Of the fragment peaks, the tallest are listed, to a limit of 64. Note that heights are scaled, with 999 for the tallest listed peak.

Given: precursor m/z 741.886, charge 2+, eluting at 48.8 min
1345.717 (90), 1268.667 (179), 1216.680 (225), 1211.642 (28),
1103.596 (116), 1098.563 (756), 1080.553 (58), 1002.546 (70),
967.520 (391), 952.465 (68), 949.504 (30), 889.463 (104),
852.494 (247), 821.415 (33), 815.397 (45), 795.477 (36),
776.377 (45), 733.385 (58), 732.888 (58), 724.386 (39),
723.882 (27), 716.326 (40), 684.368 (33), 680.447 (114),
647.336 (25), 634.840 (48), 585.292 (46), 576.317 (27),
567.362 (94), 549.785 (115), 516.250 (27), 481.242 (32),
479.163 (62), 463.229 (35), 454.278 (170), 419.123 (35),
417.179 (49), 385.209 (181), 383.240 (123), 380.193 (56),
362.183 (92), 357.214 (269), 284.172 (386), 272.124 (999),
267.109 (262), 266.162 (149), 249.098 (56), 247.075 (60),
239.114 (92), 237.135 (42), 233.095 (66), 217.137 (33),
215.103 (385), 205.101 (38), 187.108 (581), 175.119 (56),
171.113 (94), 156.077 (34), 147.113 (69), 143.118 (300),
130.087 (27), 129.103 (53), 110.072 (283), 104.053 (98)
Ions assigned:
* 147.113 = y1+
* 284.172 = y2+
* 383.240 = y3+
* 454.278 = y4+
* 567.362 = y5+
* 680.447 = y6+
* 795.477 = y7+
* 852.494 = y8+
* 967.520 = y9+
* 1098.563 = y10+
* 549.785 = y10++
* 1211.642 = y11+
* 1268.667 = y12+
* 634.840 = y12++
* 684.368 = y13++
* 215.103 = b2+
* 272.124 = b3+
* 385.209 = b4+
* 516.250 = b5+
* 129.103 = y1-H2O+
* 130.087 = y1-NH3+
* 266.162 = y2-H2O+
* 949.504 = y9-H2O+
* 1080.553 = y10-H2O+
* 187.108 = a2+
* 357.214 = a4+
* 143.118 = internal GI-CO
* 171.113 = internal GI
* 237.135 = internal VH
* 247.075 = internal MD
* 417.179 = internal GIMD
* 419.123 = internal MDGD
* 104.053 = immonium M
* 110.072 = immonium H
Rank 1: DVGIMDGDLLAVHK
Probability: 99%
Other possibilities: none close
Matched intensity: 76%
Cleavages seen: 13 of 13
Protein: LexA repressor (lexA, Q7MZB8)
Taxon: Photorhabdus laumondii
Measured neutral mass: 1481.757 Da
Likely interfering peptide: HELTILEETLER/2 at m/z 741.89, with y1+ 175.119, b2+ 267.109, b3+ 380.193, b4+ 481.242, y5+ 647.336, y6+ 776.377, y7+ 889.463, y8+ 1002.546, y9+ 1103.596, y10+ 1216.680, y11+ 1345.717

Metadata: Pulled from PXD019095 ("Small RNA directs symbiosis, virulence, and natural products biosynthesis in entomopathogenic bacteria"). Sample organism: Photorhabdus laumondii. Digest: trypsin. The data come from Q Exactive.